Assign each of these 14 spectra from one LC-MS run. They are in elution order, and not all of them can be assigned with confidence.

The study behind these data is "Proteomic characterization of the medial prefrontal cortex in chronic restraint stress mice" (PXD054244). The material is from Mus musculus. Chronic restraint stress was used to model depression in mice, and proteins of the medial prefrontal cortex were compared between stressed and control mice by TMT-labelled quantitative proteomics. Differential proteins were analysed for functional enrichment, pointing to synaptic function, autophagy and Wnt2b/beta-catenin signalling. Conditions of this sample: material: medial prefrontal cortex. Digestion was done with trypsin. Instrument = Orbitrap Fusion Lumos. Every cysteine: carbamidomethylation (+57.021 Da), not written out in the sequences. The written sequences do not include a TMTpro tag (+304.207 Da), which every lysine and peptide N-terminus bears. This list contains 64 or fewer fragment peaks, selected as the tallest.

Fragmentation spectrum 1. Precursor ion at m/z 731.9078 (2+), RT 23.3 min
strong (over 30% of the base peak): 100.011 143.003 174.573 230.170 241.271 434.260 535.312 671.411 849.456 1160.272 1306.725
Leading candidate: ETEQGYK
Reliability: 0.30
Marked peaks:
434.260 → b1
535.312 → b2
671.411 → y3

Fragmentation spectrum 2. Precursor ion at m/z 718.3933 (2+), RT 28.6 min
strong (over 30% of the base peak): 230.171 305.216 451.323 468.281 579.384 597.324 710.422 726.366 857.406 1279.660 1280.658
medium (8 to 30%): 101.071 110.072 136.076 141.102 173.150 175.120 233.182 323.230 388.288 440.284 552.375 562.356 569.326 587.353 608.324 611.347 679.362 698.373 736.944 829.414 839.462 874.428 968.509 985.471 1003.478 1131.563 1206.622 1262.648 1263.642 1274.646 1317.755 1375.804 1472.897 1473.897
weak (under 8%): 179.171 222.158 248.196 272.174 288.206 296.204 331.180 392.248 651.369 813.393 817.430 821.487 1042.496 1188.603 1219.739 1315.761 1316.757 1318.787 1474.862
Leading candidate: unassigned

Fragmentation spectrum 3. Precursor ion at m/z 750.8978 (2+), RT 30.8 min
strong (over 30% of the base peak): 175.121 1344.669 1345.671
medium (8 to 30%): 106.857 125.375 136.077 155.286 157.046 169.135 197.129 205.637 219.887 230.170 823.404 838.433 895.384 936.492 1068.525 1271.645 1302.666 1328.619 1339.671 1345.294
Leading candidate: QTECLNYIR
Reliability: 0.90
Monoisotopic mass: 1499.7727 Da
Intensity explained: 24%
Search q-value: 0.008
Marked peaks:
136.077 → immonium Y
175.121 → y1
823.404 → b4
838.433 → y6
936.492 → b5
1068.525 → y8

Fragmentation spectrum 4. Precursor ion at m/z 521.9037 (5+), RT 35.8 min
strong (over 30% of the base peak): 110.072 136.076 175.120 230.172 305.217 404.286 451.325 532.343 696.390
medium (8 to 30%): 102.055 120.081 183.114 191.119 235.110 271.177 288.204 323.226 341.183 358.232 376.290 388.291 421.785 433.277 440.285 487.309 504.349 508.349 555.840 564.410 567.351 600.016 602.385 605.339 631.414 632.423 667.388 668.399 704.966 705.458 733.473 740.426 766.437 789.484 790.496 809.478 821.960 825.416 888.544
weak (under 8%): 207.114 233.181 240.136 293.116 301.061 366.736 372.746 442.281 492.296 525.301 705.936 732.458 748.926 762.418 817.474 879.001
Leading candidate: unassigned

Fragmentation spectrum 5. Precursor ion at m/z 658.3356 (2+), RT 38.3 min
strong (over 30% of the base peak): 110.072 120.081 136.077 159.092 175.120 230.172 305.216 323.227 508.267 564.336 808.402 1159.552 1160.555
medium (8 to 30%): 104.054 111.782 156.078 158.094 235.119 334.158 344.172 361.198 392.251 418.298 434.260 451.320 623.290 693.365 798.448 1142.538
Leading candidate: STAEDFWR
Reliability: 0.95
Monoisotopic mass: 1314.6529 Da
Intensity explained: 49%
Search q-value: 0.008
Marked peaks:
120.081 → immonium F
158.094 → y1-NH3
159.092 → immonium W
175.120 → y1
305.216 → tag ion
334.158 → int. FW
344.172 → y2-NH3
361.198 → y2
392.251 → b1
508.267 → y3
564.336 → b3
623.290 → y4
693.365 → b4
808.402 → b5

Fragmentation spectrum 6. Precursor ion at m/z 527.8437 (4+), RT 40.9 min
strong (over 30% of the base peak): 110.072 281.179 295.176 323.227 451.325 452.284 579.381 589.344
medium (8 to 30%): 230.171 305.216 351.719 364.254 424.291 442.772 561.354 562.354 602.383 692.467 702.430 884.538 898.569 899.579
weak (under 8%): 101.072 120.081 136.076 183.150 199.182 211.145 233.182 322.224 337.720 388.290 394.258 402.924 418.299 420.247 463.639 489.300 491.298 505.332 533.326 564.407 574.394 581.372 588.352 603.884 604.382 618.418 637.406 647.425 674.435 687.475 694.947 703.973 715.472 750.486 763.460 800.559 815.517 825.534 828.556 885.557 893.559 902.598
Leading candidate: no peptide assigned

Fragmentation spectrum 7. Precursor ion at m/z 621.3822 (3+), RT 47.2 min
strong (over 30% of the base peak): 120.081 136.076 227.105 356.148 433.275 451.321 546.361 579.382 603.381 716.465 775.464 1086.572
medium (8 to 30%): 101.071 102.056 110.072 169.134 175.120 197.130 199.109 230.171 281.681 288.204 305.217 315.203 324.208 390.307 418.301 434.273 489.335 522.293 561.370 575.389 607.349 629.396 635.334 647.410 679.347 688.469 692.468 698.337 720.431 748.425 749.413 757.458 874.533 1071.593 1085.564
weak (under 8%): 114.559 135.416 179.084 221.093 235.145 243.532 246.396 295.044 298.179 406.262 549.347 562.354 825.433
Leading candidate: LANLPEEVIQK
Reliability: 0.98
Monoisotopic mass: 1861.1170 Da
Intensity explained: 37%
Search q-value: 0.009
Marked peaks:
101.071 → immonium Q
102.056 → immonium E
281.681 → y2-NH3^2
305.217 → tag ion
356.148 → int. PEE
390.307 → a1
418.301 → b1
451.321 → y1
489.335 → b2
561.370 → y2-H2O
562.354 → y2-NH3
575.389 → a3
579.382 → y2
603.381 → b3
688.469 → a4
692.468 → y3
716.465 → b4
1071.593 → b7

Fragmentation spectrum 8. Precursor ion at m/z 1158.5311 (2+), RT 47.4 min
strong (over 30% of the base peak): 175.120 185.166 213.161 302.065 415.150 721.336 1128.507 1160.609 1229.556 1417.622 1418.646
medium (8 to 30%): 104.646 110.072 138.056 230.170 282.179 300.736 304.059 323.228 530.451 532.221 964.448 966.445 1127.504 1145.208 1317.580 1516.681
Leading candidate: no reliable match

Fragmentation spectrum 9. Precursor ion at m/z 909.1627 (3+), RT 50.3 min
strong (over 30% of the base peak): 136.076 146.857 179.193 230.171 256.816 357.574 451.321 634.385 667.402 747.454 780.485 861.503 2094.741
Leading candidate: not identified

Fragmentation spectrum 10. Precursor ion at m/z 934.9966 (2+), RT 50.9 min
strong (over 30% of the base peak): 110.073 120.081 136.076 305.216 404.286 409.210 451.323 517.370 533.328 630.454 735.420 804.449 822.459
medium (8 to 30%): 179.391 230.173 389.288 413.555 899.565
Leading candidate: unidentified

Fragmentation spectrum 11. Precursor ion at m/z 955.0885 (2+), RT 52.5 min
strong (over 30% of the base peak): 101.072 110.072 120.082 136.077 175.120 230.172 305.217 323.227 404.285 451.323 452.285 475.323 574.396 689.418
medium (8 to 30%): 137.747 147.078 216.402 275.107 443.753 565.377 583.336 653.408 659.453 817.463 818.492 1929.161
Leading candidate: no peptide assigned

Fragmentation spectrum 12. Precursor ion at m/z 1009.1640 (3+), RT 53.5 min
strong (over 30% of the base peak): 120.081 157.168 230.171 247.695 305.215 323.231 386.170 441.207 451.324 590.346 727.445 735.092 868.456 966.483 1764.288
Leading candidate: unknown

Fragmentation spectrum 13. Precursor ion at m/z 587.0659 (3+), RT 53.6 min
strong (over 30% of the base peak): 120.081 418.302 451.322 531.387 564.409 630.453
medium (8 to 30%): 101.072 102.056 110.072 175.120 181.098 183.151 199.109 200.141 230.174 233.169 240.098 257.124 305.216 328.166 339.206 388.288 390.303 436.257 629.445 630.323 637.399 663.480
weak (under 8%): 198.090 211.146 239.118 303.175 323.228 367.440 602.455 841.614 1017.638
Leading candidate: ILVPIQQVLK
Reliability: 0.80
Marked peaks:
101.072 → immonium Q
183.151 → int. PI-CO
211.146 → int. PI
257.124 → int. QQ
305.216 → tag ion
339.206 → int. PIQ
390.303 → a1
418.302 → b1
451.322 → y1
531.387 → b2
564.409 → y2
602.455 → a3
630.453 → b3
663.480 → y3

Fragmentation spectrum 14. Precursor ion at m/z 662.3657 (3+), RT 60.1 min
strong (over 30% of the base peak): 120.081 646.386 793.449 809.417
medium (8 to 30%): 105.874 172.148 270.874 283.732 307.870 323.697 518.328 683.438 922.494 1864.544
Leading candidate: QGRCLCIGPGMK
Reliability: 0.25
Marked peaks:
323.697 → b3^2
646.386 → b3
793.449 → y5